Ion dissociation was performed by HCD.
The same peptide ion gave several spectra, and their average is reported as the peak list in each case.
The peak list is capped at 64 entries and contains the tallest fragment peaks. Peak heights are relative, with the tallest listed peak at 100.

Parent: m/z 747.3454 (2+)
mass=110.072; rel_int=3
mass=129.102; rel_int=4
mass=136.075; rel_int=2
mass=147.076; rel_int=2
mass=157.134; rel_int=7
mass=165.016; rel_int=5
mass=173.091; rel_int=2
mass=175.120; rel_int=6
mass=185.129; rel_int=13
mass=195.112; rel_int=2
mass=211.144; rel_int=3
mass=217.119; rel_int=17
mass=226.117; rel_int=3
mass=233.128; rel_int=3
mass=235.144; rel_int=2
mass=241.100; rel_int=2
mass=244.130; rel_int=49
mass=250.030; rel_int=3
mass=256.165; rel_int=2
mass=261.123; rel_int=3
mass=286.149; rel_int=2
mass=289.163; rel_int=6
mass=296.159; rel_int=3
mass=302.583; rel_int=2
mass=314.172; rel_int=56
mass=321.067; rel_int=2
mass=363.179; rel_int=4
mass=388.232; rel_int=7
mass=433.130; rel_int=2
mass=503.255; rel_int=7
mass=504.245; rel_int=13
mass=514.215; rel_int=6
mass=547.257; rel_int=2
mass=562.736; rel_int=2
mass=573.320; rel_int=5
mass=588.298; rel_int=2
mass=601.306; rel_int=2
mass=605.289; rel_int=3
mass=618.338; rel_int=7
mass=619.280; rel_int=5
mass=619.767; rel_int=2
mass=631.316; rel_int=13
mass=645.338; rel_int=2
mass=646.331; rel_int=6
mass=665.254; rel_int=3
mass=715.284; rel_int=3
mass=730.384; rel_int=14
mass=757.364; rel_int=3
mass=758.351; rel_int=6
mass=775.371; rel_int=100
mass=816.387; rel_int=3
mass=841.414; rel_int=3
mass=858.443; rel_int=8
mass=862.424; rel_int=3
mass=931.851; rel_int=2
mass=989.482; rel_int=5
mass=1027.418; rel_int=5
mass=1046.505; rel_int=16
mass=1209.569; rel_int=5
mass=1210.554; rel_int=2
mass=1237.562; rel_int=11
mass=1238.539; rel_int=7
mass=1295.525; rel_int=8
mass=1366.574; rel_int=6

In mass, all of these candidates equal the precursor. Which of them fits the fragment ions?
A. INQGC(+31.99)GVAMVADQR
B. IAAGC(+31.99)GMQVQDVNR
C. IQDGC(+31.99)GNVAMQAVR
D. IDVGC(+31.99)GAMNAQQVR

Answer: B (IAAGC(+31.99)GMQVQDVNR).

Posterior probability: 99%
Peak annotations:
a2 157.134
y1 175.120
b2 185.129
b3 256.165
y2 289.163
y3 388.232
y4 503.255
y11++ 619.767
y5 631.316
y6 730.384
y7-NH3 841.414
y7 858.443
y8 989.482
y9 1046.505
y11 1238.539